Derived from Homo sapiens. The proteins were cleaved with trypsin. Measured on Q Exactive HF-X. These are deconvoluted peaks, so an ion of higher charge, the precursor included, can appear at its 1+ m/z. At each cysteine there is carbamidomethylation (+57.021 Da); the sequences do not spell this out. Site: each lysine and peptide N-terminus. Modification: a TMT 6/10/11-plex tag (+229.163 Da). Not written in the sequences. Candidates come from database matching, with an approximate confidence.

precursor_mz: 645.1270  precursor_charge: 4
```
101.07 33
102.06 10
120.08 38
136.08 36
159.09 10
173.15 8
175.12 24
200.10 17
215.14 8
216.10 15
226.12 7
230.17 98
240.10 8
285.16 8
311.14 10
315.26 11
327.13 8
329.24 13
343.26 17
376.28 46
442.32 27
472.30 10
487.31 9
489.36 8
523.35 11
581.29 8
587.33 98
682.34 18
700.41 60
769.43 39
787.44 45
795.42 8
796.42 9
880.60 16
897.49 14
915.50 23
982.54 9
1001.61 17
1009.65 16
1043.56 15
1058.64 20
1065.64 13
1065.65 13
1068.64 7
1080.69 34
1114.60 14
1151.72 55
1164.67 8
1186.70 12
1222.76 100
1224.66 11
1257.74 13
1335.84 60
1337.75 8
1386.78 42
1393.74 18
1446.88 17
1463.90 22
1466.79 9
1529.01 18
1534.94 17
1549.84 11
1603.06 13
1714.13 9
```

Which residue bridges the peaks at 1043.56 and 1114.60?
Observed difference: 71.04. Matching residue: alanine (A). Residue mass: 71.04.

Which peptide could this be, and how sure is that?
IEDLSQQAQLAAAEKFK 99%

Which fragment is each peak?
y1 at 376.28 | y2 at 523.35 | y3 at 880.60 | y4 at 1009.65 | y5 at 1080.69 | y6 at 1151.72 | y7 at 1222.76 | y8 at 1335.84 | y9 at 1463.90 | y10 at 1534.94 | b1 at 343.26 | b2 at 472.30 | b3 at 587.33 | b4 at 700.41 | b5 at 787.44 | b6 at 915.50 | b7 at 1043.56 | b8 at 1114.60 | y9-NH3 at 1446.88 | b5-H2O at 769.43 | b6-H2O at 897.49 | a1 at 315.26 | int(QA) at 200.10 | int(SQ) at 216.10 | int(EK) at 487.31 | imm(Q) at 101.07 | imm(E) at 102.06 | imm(F) at 120.08 | whole tag at 230.17

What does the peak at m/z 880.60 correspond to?
Peak at m/z 880.60, assigned y3: the last 3 residues (KFK), charge 1+.

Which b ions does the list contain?
b1, b2, b3, b4, b5, b6, b7 and b8.

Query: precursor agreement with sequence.
Referenced to the computed m/z of 645.1268, the error is +0.3 ppm.